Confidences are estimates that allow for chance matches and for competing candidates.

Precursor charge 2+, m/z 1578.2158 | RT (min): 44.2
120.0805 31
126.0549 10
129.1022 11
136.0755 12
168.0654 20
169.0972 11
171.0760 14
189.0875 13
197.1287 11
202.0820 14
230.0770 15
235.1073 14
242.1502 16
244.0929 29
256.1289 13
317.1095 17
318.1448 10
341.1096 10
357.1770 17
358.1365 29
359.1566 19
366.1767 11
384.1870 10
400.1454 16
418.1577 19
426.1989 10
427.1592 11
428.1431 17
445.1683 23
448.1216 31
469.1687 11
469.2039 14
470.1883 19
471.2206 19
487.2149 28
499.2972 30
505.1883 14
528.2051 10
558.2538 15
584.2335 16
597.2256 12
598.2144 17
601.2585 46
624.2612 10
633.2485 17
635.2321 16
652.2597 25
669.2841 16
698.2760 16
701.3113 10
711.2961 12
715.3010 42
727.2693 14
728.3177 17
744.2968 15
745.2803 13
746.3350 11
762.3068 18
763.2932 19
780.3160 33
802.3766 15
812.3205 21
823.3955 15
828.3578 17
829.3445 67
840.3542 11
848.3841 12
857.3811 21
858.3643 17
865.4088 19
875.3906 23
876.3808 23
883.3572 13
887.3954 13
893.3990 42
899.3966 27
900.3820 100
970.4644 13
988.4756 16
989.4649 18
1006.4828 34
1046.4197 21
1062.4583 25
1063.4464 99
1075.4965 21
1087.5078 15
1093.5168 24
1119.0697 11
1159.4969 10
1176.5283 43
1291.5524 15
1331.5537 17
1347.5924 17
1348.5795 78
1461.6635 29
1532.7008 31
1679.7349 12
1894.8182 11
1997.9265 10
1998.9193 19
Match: FSTSNDQIISPASQM[Oxidation]ALGDIYANNNQN[Ammonia-loss]DK [0.70]
Neutral mass: 3154.417 Da
Annotation:
m/z 359.1566: y3
m/z 487.2149: y4
m/z 601.2585: y5
m/z 715.3010: y6
m/z 829.3445: y7
m/z 900.3820: y8
m/z 1063.4464: y9
m/z 1176.5283: y10
m/z 1291.5524: y11
m/z 1348.5795: y12
m/z 1461.6635: y13
m/z 1532.7008: y14
m/z 1679.7349: y15
m/z 1894.8182: y17
m/z 235.1073: b2
m/z 652.2597: b6
m/z 780.3160: b7
m/z 893.3990: b8
m/z 1006.4828: b9
m/z 1093.5168: b10
m/z 129.1022: y1-H2O
m/z 469.2039: y4-H2O
m/z 470.1883: y4-NH3
m/z 584.2335: y5-NH3
m/z 698.2760: y6-NH3
m/z 812.3205: y7-NH3
m/z 883.3572: y8-NH3
m/z 1046.4197: y9-NH3
m/z 1159.4969: y10-NH3
m/z 1331.5537: y12-NH3
m/z 1998.9193: y19-CH4SO
m/z 318.1448: b3-H2O
m/z 635.2321: b6-NH3
m/z 762.3068: b7-H2O
m/z 763.2932: b7-NH3
m/z 875.3906: b8-H2O
m/z 876.3808: b8-NH3
m/z 988.4756: b9-H2O
m/z 989.4649: b9-NH3
m/z 624.2612: a6
m/z 865.4088: a8
m/z 169.0972: int(PA)
m/z 171.0760: int(ST-H2O)
m/z 189.0875: int(ST)
m/z 202.0820: int(SN)
m/z 230.0770: int(ND)
m/z 242.1502: int(QI)
m/z 244.0929: int(DQ)
m/z 256.1289: int(SPA)
m/z 317.1095: int(SND)
m/z 341.1096: int(QN[Ammonia-loss]D)
m/z 357.1770: int(DQI)
m/z 358.1365: int(NDQ)
m/z 384.1870: int(PASQ)
m/z 418.1577: int(TSND)
m/z 445.1683: int(SNDQ)
m/z 471.2206: int(NDQI)
m/z 120.0805: Imm-F
m/z 136.0755: Imm-Y

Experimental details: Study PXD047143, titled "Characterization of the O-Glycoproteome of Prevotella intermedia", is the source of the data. The sample was sourced from Prevotella intermedia ATCC 25611 = DSM 20706. The digest was prepared with trypsin. The data come from Orbitrap Fusion Lumos.